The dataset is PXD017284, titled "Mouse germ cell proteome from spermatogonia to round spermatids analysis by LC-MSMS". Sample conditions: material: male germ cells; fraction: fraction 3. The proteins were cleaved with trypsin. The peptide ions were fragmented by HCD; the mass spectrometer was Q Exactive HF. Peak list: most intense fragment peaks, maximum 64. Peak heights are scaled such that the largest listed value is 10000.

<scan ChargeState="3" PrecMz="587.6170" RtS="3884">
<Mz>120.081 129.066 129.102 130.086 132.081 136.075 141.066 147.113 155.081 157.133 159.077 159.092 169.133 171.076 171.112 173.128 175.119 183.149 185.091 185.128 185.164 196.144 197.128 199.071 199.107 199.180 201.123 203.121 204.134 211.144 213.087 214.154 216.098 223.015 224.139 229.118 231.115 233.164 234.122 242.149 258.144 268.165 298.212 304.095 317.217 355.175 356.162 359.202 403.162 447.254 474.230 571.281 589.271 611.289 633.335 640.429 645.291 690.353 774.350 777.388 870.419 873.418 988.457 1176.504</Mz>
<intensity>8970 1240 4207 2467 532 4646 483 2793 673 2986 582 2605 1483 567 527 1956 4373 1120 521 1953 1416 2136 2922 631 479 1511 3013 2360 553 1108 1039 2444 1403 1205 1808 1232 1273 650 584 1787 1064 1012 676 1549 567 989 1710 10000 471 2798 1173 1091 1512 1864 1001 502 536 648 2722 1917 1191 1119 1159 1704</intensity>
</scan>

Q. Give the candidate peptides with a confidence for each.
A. QLMVIGMDVYHDPSR (99%)

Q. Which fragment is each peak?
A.
359.202  y3
136.075  Y immonium
175.119  y1
774.350  y6
214.154  a2
611.289  y5
224.139  b2-H2O
242.149  b2
356.162  b3-NH3
1176.504  y10
304.095  int(GMD)
870.419  b8-H2O
474.230  y4
873.418  y7
355.175  b3-H2O
645.291  y11(2+)
403.162  int(GMDV)

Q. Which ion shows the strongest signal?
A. For m/z 359.202, the assignment is y3: the last 3 residues (PSR), charge 1+.